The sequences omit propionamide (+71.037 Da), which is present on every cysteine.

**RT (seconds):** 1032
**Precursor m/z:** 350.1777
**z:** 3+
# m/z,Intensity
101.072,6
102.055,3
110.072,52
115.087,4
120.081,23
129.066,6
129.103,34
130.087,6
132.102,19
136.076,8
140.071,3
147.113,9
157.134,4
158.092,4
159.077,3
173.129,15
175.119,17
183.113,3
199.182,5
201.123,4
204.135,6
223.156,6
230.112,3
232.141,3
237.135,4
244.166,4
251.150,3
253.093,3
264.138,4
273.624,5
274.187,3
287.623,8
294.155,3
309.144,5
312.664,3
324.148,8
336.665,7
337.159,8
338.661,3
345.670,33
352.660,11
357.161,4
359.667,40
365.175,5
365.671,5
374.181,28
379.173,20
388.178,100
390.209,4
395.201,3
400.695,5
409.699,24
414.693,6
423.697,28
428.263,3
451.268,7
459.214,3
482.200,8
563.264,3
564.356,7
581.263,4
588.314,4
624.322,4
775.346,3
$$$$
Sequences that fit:
#1 TTKEEDTPK | highly likely
Modified residues: none
Theoretical neutral mass: 1047.5084 Da
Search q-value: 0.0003
From protein: RNA exonuclease 4 (PIB30_038790, A0ABU6YEJ4)
Observed mass: 1047.511 Da
Order not shown by the fragments: T1-K3, E4-D6
What each peak is: y1 = 147.113; y2 = 244.166; y6²⁺ = 359.667; b6²⁺ = 352.660; y1-H2O = 129.103; y1-NH3 = 130.087; immonium E = 102.055

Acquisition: Protein cleavage by trypsin. MS instrument: Q Exactive.